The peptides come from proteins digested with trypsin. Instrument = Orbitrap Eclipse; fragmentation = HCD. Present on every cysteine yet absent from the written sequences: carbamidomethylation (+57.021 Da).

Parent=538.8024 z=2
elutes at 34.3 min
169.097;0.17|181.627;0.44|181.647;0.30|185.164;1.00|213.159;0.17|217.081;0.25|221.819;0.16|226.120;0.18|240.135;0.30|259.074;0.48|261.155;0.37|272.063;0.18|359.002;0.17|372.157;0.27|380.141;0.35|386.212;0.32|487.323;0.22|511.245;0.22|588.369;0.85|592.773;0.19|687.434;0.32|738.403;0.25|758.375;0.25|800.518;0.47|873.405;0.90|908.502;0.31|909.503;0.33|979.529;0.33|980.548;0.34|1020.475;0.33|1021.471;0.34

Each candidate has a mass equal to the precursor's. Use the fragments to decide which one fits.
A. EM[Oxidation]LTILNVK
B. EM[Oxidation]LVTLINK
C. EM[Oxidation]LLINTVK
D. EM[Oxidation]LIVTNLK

Result: B, EM[Oxidation]LVTLINK.

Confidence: 0.99
Fragment annotation:
| m/z | ion |
|---|---|
| 259.074 | b2-H2O |
| 261.155 | y2 |
| 372.157 | b3-H2O |
| 487.323 | y4 |
| 588.369 | y5 |
| 687.434 | y6 |
| 800.518 | y7 |